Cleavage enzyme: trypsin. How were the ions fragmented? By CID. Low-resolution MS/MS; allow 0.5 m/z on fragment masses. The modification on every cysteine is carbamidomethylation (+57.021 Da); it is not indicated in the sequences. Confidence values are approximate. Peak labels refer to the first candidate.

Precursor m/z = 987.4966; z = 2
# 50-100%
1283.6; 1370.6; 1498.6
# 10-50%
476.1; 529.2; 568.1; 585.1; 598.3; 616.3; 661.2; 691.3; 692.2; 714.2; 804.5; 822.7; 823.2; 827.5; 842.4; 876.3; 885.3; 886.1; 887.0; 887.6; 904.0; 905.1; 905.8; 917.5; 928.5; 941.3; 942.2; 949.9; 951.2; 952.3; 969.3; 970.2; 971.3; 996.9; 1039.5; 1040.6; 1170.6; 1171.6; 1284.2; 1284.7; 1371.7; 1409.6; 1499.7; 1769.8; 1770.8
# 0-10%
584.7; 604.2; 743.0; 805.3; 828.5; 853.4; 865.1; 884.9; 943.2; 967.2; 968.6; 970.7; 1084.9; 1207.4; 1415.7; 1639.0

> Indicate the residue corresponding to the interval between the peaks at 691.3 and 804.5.
Gap of 113.2 observed, consistent with residue mass 113.1 for leucine or isoleucine (L/I).

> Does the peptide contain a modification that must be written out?
Yes. To be listed: cyclisation to pyroglutamate on the N-terminus.

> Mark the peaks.
1283.6 (b12+), 1498.6 (b15+), 1370.6 (b13+), 1039.5 (b10-H2O+), 691.3 (y8+), 917.5 (y10+), 1769.8 (b18+), 1170.6 (b11+), 1371.7 (b13+ M+1), 1499.7 (b15+ M+1), 804.5 (y9+), 529.2 (y6-H2O+), 568.1 (b6-NH3+), 476.1 (y5+), 1770.8 (b18+ M+1), 585.1 (b6+), 714.2 (b7+), 827.5 (b8+), 1040.6 (b10-H2O+ M+1), 692.2 (y8+ M+1), 928.5 (b9+), 1409.6 (b14-H2O+), 604.2 (y7+), 805.3 (y9+ M+1), 1639.0 (b17-H2O+)

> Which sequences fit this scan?
1. [Gln->pyro-Glu]-QASITTELTEIISGASALEG 99%

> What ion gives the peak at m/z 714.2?
m/z 714.2, ion b7+, the first 7 residues (QASITTE), charge 1+.